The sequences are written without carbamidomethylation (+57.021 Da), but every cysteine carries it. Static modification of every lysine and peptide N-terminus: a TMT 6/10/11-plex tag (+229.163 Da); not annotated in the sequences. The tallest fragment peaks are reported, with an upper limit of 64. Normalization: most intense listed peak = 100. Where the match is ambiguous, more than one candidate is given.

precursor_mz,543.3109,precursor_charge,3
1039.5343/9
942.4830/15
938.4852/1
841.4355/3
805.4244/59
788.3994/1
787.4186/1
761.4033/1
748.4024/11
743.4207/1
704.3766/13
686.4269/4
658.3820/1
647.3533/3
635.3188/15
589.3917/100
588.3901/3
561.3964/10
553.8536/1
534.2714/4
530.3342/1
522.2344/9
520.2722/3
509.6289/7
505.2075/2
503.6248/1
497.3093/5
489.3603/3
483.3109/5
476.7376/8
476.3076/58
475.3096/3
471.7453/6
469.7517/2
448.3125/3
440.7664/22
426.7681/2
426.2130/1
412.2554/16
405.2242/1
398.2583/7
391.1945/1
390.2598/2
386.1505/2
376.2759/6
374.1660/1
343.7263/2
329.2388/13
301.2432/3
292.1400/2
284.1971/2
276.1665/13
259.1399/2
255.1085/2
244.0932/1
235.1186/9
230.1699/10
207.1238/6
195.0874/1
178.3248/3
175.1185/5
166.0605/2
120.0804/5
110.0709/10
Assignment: VFIPHGLIMDRT
Estimated confidence: high, 99%
Next best: none close
Modifications: only the fixed ones | Formula: C72[13C]4H123N18[15N]O18S | Monoisotopic mass: 1626.9119 Da | Share of listed intensity explained: 81% | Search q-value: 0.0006 | Source protein: Hypoxanthine-guanine phosphoribosyltransferase (HPRT1, P00492) | Location: 35-46 | Protein's organism: Homo sapiens | Cleavage: one end was not made by the enzyme
Peak annotations:
mz,ion
589.3917,b3
805.4244,y7
476.3076,b2
440.7664,b6 2+
412.2554,b5 2+
942.4830,y8
635.3188,y5
276.1665,y2
329.2388,b1
748.4024,y6
230.1699,whole tag
561.3964,a3
110.0709,Imm-H
1039.5343,y9
522.2344,y4
235.1186,internal-PH
207.1238,internal-PH-CO
471.7453,y8 2+
120.0804,Imm-F
497.3093,b7 2+
448.3125,a2
301.2432,a1
520.2722,y9 2+
292.1400,internal-PHG
284.1971,internal-GLI
259.1399,y2-NH3
505.2075,y4-NH3
787.4186,y7-H2O
374.1660,y3-NH3
195.0874,internal-HG
391.1945,y3
788.3994,y7-NH3
405.2242,internal-IPHG
553.8536,b8 2+

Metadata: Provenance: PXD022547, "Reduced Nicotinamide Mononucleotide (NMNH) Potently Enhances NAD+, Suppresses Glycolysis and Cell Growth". This sample is of Homo sapiens origin. Conditions of this sample: material: cultured cells. The protein sample was treated with trypsin for digestion. Instrument = Orbitrap Fusion Lumos; fragmentation = HCD.